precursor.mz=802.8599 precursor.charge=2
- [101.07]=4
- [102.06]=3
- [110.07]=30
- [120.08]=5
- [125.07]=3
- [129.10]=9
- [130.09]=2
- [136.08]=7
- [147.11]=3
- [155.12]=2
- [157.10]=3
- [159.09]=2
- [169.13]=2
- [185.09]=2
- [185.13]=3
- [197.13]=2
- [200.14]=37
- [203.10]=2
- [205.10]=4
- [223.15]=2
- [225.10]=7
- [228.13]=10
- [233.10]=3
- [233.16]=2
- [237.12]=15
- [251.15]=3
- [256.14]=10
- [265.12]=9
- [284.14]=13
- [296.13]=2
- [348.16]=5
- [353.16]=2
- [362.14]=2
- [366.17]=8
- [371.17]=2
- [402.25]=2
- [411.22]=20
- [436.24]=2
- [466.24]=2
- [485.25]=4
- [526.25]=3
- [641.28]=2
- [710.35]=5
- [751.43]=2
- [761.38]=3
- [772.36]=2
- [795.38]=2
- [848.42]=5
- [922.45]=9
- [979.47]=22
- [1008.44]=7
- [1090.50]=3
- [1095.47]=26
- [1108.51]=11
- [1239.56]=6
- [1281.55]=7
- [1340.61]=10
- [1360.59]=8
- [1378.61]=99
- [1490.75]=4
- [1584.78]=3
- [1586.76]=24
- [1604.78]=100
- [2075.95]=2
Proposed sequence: TYTMEGPDALDPER(+10), firm
Calculated mass: 1603.7064 Da; Error: -0.7 ppm; Matched intensity: 22%; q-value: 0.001; Measured neutral mass: 1603.705 Da; Residues the ladder does not order: T1-Y2, P7-L10, P12-E13
Ion assignments:
102.06	imm. E
136.08	imm. Y
185.13	y1
237.12	a2
265.12	b2
348.16	b3-H2O
362.14	TME internal
366.17	b3
411.22	y3
526.25	y4
922.45	y8
979.47	y9
1090.50	y10-H2O
1108.51	y10
1239.56	y11
1340.61	y12

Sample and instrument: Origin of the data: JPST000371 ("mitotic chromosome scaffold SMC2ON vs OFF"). The specimen is from Gallus gallus. Recorded for this sample: material: mitotic chromosome scaffold; silac mix: SMC2 on versus SMC2 off. Enzymatic digestion was performed using trypsin. Instrument | LTQ Orbitrap Velos.